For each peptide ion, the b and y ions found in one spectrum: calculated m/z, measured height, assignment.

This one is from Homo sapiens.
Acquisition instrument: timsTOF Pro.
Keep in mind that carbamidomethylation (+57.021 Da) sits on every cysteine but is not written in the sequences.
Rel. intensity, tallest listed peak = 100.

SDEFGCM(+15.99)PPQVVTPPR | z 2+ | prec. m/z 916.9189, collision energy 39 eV
272.1717 / 98% y2
369.2245 / 87% y3
470.2722 / 77% y4
479.1772 / 44% b4
569.3406 / 88% y5
668.4090 / 98% y6
696.2294 / 96% b6
796.4676 / 100% y7
843.2648 / 62% b7
893.5203 / 47% y8
990.5731 / 59% y9
1165.4288 / 82% b10
1464.6134 / 82% b13

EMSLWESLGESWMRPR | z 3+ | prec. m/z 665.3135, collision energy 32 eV
272.1717 / 100% y2
428.2728 / 35% y3
559.3133 / 60% y4
609.8060 / 76% y10^2
674.3273 / 79% y11^2
767.3670 / 92% y12^2
823.9090 / 64% y13^2
867.4250 / 85% y14^2
1131.5728 / 51% y9

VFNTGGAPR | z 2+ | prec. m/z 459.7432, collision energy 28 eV
400.2303 / 55% y4
457.2518 / 29% y5
519.2562 / 100% b5
558.2994 / 57% y6
672.3423 / 75% y7
819.4108 / 44% y8

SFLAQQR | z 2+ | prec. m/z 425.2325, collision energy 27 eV
303.1775 / 52% y2
431.2361 / 84% y3
502.2732 / 100% y4
615.3573 / 48% y5
762.4257 / 48% y6